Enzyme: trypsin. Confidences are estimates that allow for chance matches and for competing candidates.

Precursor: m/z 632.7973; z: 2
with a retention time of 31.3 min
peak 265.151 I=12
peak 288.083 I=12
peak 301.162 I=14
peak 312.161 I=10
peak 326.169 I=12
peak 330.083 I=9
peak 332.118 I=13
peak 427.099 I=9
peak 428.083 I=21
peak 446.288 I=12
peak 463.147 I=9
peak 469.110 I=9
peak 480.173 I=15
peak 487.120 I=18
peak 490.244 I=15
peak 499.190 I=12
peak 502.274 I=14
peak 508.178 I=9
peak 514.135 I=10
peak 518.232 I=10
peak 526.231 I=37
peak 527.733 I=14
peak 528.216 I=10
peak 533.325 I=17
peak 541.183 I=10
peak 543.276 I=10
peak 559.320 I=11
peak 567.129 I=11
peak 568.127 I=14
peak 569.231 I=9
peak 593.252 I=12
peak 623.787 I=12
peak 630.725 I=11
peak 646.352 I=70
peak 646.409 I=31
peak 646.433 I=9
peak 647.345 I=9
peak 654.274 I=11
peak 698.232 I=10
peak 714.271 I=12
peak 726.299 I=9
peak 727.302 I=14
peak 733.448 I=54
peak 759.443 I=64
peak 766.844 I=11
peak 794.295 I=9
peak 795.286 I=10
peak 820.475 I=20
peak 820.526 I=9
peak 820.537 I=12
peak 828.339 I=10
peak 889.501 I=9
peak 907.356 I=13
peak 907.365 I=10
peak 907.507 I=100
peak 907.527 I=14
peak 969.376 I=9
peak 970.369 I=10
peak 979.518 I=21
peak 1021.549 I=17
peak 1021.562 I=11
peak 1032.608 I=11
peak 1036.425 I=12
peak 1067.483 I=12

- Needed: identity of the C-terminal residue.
  K = lysine.

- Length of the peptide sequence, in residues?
  11 amino acid residues.

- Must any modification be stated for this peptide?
  Yes, namely phosphorylation on Y1.

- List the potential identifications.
  Y(+79.97)NSSSISSVLK
How sure: 0.99
Runners-up: none

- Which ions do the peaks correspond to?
  a(2) 330.08; b(3)-H2O 427.10; b(3)-NH3 428.08; y(10)-H2O 2+ 502.27; b(4)-H2O 514.14; y(5) 533.33; prec-H2O 2+ 623.79; y(6) 646.41; y(7) 733.45; y(8) 820.48; y(9)-H2O 889.50; y(9) 907.51; y(10) 1021.55

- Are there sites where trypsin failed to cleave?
  No.